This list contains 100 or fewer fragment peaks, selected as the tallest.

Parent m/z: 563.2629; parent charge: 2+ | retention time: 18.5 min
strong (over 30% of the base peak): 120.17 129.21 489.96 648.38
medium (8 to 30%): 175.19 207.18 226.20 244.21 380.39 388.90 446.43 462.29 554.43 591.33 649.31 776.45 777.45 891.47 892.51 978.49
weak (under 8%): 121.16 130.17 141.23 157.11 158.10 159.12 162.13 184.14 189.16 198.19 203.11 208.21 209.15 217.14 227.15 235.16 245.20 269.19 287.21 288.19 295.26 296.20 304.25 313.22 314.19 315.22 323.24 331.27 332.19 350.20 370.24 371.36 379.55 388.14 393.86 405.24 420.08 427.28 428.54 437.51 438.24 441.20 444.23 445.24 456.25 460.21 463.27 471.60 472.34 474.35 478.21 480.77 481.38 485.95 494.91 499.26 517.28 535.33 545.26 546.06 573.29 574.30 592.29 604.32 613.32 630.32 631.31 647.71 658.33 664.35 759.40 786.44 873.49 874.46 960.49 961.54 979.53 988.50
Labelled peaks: y1 +R (175.19) | y4 +GTE (462.29) | y5 +E (591.33) | y6 +G (648.38) | y7 +K (776.45) | y7^2 (388.90) | y8 +D (891.47) | y8^2 (446.43) | y9 +S (978.49) | y9^2 (489.96) | b2 +FS (235.16) | b3 +D (350.20) | b5 +KG (535.33) | y1-NH3 (158.10) | y4-NH3 (445.24) | y6-H2O (630.32) | y6-NH3 (631.31) | y7-NH3 (759.40) | y8-NH3 (874.46) | y9-H2O (960.49) | b2-H2O (217.14) | b3-H2O (332.19) | b5-H2O (517.28) | a2 (207.18) | precursor-H2O^2 (554.43) | y4 M+1 (463.27) | y5 M+1 (592.29) | y6 M+1 (649.31) | y7 M+1 (777.45) | y8 M+1 (892.51) | y9 M+1 (979.53)
Sequences that fit:
* FSDKGEGTER | almost certain
Chemical formula: C46H72N14O19
Calculated mass: 1124.5098 Da
Explained intensity: 63%
Backbone bonds with an ion: 7 of 9
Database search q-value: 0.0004
Precursor neutral mass: 1124.511 Da

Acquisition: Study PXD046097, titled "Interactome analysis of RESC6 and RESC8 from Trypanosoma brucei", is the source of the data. Organism: Trypanosoma brucei. Conditions of this sample: strain: procyclic form 29-13; material: mitochondrial extract; extract: streptavidin pulldown of biotinylated proteins; genotype: RESC8-TurboID, RESC14 RNAi. The sample was digested using trypsin. Tandem mass spectra were obtained on Orbitrap Fusion Lumos by means of HCD fragmentation. Fragment masses are of low resolution, good to about 0.5 m/z.